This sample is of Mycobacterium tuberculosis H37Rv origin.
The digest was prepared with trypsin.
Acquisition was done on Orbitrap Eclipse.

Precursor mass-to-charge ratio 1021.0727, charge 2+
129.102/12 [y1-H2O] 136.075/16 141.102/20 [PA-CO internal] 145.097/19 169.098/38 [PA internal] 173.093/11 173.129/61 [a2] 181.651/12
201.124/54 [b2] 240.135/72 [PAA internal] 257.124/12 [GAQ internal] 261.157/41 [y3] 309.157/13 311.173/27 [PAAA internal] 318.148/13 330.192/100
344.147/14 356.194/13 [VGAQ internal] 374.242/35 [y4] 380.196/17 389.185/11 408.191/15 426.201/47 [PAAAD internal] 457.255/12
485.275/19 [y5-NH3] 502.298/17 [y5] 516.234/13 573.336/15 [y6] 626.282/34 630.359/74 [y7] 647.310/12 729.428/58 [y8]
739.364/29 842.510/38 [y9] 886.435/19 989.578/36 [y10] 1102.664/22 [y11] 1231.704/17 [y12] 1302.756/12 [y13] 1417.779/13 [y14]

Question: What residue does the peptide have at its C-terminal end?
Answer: It is lysine (K).

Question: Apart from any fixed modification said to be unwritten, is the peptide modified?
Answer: The answer is no.

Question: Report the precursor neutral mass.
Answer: Neutral mass: 2040.131 Da; formula: (m/z − 1.00728) × 2.

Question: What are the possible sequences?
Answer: SLIPAAADAELFIVGAQLGGK [firm]

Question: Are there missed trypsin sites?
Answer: No site was missed.

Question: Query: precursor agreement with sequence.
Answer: Using the theoretical m/z of 1021.0700, one obtains an error of +2.6 ppm.

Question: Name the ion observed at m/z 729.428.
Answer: m/z 729.428, ion y8, the last 8 residues (VGAQLGGK), charge 1+.

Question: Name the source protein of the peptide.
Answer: Probable acyl-CoA dehydrogenase FadE24 (fadE24, P95187), residues 261 to 281.